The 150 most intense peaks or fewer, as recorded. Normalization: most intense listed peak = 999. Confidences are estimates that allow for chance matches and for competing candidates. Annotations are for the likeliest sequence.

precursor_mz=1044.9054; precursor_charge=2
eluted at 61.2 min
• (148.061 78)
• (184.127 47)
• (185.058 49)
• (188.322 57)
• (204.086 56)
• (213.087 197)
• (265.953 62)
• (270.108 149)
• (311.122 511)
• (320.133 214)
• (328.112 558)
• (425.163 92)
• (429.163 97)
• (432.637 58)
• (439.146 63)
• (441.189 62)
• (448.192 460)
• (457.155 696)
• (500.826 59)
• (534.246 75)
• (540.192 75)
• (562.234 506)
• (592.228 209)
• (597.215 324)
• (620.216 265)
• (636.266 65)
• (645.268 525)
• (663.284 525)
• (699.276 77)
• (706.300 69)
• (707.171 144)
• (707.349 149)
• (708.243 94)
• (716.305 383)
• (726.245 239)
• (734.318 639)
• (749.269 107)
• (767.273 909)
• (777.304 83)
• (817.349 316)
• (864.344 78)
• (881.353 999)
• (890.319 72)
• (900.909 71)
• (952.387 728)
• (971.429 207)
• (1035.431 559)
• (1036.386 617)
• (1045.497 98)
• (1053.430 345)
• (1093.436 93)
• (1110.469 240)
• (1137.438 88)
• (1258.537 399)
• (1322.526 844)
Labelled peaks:
y1: 148.061
y2: 311.122
y6: 767.273
y9: 1036.386
y10: 1137.438
b3: 320.133
b4: 448.192
b5: 562.234
b6: 663.284
b7: 734.318
b8: 881.353
b9: 952.387
b10: 1053.430
b11: 1110.469
b13: 1322.526
y6-H2O: 749.269
b6-H2O: 645.268
b7-H2O: 716.305
b8-CH4SO: 817.349
b8-NH3: 864.344
b10-H2O: 1035.431
b11-NH3: 1093.436
b13-CH4SO: 1258.537
int. PD: 213.087
int. GPD: 270.108
int. DPD: 328.112
int. PDPD: 425.163
int. PDDE: 457.155
int. PDPDD: 540.192
int. PDDEY: 620.216
Peptide call: [Gln->pyro-Glu]-QAHQNTAM[Oxidation]ATGPDPDDEYE
Probability: 99%
Theoretical neutral mass: 2087.8014 Da
Mass error: -2.5 ppm
Intensity explained: 82%
Bonds covered: 12 of 18
From protein: ATP-dependent Clp protease ATP-binding subunit CLPT3, chloroplastic (CLPT3, A8ID95)
Organism: Chlamydomonas reinhardtii
Neutral mass: 2087.796 Da

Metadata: The analysed material came from Chlamydomonas reinhardtii. Enzyme: trypsin. The instrument in this experiment was Q Exactive HF.